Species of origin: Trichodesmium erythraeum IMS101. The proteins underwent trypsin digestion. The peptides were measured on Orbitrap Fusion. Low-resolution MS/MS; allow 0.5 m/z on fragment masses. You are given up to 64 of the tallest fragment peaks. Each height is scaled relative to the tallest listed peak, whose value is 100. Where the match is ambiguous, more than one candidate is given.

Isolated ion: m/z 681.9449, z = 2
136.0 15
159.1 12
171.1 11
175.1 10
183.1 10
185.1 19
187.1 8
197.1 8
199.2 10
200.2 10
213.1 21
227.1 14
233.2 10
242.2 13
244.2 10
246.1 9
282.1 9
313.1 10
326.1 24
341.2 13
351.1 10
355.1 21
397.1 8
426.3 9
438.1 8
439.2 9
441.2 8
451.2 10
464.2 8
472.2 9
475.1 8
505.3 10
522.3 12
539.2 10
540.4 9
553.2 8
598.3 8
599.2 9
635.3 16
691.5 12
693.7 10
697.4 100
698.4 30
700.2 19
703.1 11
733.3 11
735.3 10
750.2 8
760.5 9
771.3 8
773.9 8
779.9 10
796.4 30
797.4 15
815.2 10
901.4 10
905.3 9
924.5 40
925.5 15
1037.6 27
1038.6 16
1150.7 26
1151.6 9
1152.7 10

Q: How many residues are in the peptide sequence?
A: Length: 12 residues.

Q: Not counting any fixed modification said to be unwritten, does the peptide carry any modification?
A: No modifications to list.

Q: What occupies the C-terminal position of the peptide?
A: Arginine [R].

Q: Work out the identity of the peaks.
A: 175.1 (y1), 185.1 (a2), 213.1 (b2), 326.1 (b3), 439.2 (b4), 697.4 (y6), 698.4 (y6 13C), 796.4 (y7), 797.4 (y7 13C), 924.5 (y8), 925.5 (y8 13C), 1037.6 (y9), 1038.6 (y9 13C), 1150.7 (y10), 1151.6 (y10 13C)

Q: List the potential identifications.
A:
* LVLLQVPLALQR (0.99)

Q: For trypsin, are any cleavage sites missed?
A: No.

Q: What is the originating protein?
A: tRNA(Ile)-lysidine synthase (tilS, Q10ZF9), residues 279 to 290.